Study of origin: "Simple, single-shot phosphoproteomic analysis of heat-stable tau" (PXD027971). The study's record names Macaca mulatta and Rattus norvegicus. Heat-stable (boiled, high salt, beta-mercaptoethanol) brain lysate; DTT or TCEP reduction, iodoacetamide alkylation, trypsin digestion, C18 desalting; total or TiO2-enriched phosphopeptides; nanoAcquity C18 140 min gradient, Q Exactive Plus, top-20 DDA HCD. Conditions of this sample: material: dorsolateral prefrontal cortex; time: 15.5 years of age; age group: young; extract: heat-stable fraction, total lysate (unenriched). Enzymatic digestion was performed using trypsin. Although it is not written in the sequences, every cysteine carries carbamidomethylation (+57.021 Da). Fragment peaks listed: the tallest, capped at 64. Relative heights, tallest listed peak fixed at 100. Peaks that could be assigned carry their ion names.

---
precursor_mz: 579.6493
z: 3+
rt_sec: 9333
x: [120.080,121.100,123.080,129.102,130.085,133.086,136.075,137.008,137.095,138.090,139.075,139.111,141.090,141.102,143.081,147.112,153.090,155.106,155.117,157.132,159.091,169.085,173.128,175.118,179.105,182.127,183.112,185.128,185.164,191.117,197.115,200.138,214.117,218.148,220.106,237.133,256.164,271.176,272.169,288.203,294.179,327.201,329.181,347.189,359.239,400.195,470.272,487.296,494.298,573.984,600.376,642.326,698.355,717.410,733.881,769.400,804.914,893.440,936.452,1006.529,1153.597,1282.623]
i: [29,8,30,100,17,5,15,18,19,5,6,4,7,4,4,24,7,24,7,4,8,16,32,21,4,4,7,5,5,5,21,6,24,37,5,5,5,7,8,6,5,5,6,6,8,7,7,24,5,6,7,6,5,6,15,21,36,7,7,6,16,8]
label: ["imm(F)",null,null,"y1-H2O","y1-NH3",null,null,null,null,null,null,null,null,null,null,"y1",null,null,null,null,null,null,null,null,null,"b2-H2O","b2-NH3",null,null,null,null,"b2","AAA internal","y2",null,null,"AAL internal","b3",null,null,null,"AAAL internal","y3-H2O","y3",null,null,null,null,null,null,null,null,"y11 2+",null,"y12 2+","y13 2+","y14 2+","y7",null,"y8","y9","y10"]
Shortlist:
1. KAAALEFLNRFEEAK - 0.99
Modified residues: none; Molecular formula: C79H125N21O23; Precursor mass error: +0.2 ppm; Explained intensity: 50%; Bonds covered: 11 of 14; Measured neutral mass: 1735.926 Da; Order taken from the database: N9-E12